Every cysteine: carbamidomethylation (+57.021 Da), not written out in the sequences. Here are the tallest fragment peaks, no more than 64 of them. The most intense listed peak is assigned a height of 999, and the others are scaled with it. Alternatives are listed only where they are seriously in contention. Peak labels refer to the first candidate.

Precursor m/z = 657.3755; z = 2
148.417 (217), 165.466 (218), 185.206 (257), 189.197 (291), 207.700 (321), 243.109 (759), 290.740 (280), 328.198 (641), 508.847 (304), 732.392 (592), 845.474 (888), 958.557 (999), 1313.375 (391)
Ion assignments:
| m/z | ion |
|---|---|
| 243.109 | b3 |
| 732.392 | y7 |
| 845.474 | y8 |
| 958.557 | y9 |
Peptide call: AGNILLTDNGVVK, very likely
Explained intensity: 53%
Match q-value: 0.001
Precursor neutral mass: 1312.736 Da

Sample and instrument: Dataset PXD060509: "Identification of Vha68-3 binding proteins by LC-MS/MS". Sample species: Drosophila melanogaster. The study identifies proteins that bind Vha68-3 in Drosophila S2 cells. HA-tagged Vha68-3 was expressed and immunoprecipitated with anti-HA beads, and bound proteins were identified by label-free LC-MS/MS and compared with a control immunoprecipitation. Sample conditions: strain: S2 cell line; material: cells; extract: anti-HA immunoprecipitate, in-gel digest. Proteolytic enzyme: trypsin. Instrument for these spectra: Orbitrap Fusion Lumos. The software merged each recognised isotope cluster into one peak at charge 1.